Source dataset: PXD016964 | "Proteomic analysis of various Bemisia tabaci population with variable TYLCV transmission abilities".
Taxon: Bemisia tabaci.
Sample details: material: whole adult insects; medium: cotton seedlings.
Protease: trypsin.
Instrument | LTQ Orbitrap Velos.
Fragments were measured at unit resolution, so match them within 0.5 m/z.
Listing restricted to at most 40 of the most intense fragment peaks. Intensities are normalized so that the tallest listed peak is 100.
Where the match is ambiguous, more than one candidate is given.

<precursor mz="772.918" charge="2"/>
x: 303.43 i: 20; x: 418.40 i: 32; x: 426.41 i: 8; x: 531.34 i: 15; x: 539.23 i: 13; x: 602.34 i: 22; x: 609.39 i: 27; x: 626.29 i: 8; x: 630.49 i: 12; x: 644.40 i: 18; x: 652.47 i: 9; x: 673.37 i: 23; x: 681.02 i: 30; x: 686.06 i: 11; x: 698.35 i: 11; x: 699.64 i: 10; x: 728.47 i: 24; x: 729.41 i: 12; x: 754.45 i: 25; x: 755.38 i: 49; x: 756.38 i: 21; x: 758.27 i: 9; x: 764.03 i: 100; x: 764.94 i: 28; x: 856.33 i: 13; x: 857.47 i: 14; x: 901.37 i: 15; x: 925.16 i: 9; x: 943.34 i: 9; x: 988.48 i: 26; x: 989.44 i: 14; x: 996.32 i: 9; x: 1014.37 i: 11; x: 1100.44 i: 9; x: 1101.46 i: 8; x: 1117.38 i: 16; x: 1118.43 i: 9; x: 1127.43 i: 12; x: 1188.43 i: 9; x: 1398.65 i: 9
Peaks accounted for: 418.40 y3, 531.34 y4, 539.23 b6-H2O, 602.34 y5, 626.29 b7-H2O, 630.49 y12^2, 644.40 b7, 673.37 y6, 681.02 y13^2, 755.38 b8-H2O or y7-NH3, 764.03 precursor-H2O^2, 901.37 y8, 943.34 b10, 988.48 y9, 989.44 y9 M+1, 1014.37 b11, 1100.44 y10-NH3, 1117.38 y10, 1118.43 y10 M+1, 1127.43 b12, 1188.43 y11, 1398.65 b14
Top hit: ALTAAESEVAALNR[+0.9840]K
Match confidence: 0.90
Also possible: ALTAAESEVAALN[+0.9840]RK 0.05
Localization is not certain.
Mods: citrullination on R14; Formula: C65H113N19O24; Matched intensity: 63%; Cleavages seen: 11 of 14; Observed mass: 1543.821 Da